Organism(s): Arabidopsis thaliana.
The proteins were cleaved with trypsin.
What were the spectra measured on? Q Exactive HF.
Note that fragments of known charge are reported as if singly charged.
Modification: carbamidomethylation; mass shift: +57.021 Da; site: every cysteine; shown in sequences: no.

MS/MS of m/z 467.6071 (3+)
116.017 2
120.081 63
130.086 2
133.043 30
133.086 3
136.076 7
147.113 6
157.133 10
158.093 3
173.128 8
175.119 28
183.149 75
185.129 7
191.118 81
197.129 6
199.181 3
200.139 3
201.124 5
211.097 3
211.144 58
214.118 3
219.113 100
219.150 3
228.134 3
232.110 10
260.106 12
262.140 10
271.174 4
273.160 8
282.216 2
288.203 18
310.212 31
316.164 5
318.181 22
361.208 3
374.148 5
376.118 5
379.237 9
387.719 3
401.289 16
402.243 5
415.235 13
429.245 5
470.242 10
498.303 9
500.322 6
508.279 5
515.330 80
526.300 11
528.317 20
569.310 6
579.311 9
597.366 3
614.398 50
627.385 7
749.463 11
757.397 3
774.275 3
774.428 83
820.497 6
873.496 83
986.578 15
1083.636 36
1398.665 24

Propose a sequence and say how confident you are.
AFVPIVCVNLLR (confidence 99%)

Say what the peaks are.
m/z 120.08: immonium F
m/z 133.04: immonium C(cam)
m/z 158.09: y(1)-NH3
m/z 175.12: y(1)
m/z 183.15: internal PI-CO
m/z 191.12: a(2)
m/z 197.13: internal VP
m/z 200.14: internal NL-CO
m/z 211.14: internal PI
m/z 214.12: internal VN
m/z 219.11: b(2)
m/z 228.13: internal NL
m/z 232.11: internal VC-CO
m/z 260.11: internal VC
m/z 271.17: y(2)-NH3
m/z 288.20: y(2)
m/z 310.21: internal VPI
m/z 318.18: b(3)
m/z 374.15: internal CVN
m/z 387.72: y(6)²⁺
m/z 401.29: y(3)
m/z 415.24: b(4)
m/z 470.24: internal PIVC
m/z 498.30: y(4)-NH3
m/z 500.32: a(5)
m/z 515.33: y(4)
m/z 528.32: b(5)
m/z 569.31: internal PIVCV
m/z 597.37: y(5)-NH3
m/z 614.40: y(5)
m/z 627.39: b(6)
m/z 757.40: y(6)-NH3
m/z 774.43: y(6)
m/z 873.50: y(7)
m/z 986.58: y(8)
m/z 1083.64: y(9)

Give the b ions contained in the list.
b2, b3, b4, b5 and b6.

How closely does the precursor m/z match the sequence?
The deviation from the calculated m/z of 467.6076 is -1.1 ppm.

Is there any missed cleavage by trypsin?
No missed cleavages.

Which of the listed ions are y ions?
y1, y2, y3, y4, y5, y6, y7, y8 and y9.